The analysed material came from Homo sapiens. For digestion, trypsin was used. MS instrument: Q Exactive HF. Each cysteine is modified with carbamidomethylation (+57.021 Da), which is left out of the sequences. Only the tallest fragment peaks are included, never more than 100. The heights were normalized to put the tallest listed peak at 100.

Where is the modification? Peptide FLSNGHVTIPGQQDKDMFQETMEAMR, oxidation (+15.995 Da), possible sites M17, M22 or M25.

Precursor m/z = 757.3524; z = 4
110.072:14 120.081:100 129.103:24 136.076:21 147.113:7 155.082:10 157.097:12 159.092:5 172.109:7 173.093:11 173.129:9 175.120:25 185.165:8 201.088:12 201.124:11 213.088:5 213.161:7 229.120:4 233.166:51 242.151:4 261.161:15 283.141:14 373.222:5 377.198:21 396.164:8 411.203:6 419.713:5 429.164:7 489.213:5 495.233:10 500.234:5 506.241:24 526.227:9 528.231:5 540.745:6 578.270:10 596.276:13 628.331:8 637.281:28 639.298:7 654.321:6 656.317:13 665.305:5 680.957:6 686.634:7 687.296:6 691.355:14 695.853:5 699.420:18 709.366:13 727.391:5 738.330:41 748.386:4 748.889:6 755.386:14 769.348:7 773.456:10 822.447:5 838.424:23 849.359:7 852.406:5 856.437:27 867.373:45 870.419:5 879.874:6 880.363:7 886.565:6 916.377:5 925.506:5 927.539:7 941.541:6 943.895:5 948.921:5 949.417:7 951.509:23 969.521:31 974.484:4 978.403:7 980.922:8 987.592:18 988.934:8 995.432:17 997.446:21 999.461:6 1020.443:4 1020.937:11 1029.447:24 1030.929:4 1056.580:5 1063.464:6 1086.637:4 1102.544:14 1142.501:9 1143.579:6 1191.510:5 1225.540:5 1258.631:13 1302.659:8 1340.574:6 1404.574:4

The modification is placed on M17, which gives FLSNGHVTIPGQQDKDM(ox)FQETMEAMR. It is M17, and not M22, that fits y5 at 637.281, y6 at 738.330 and y7 at 867.373. There is a fit between y5 at 637.281, y6 at 738.330 and y7 at 867.373 and M17, and none between y5 at 637.281, y6 at 738.330 and y7 at 867.373 and M25.

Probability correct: 99%
Peak identities: 120.081 imm. F, 233.166 a2, 867.373 y7, 738.330 y6, 969.521 b9, 637.281 y5, 856.437 b8, 175.120 y1, 1029.447 y17²⁺, 506.241 y4, 951.509 b9-H2O, 838.424 b8-H2O, 997.446 y17-CH4SO²⁺, 377.198 y3, 995.432 y8, 261.161 b2, 755.386 b7, 283.141 int. PGQ, 110.072 imm. H, 656.317 b6, 201.088 int. EA, 201.124 int. LS, 1020.937 y17-NH3²⁺, 173.093 int. EA-CO, 155.082 int. PG, 1142.501 y9, 526.227 int. PGQQD, 173.129 int. LS-CO, 980.922 y16²⁺, 396.164 int. SNGH, 849.359 y7-H2O, 949.417 y16-CH4SO²⁺ isotope, 686.634 y17³⁺, 978.403 y8-NH3, 1340.574 y11-CH4SO, 411.203 int. PGQQ, 654.321 int. PGQQDK, 1225.540 y10-CH4SO, 419.713 b8-H2O²⁺, 943.895 y15-NH3²⁺, 727.391 a7, 948.921 y16-CH4SO²⁺, 489.213 y4-NH3, 1020.443 y17-H2O²⁺, 1404.574 y11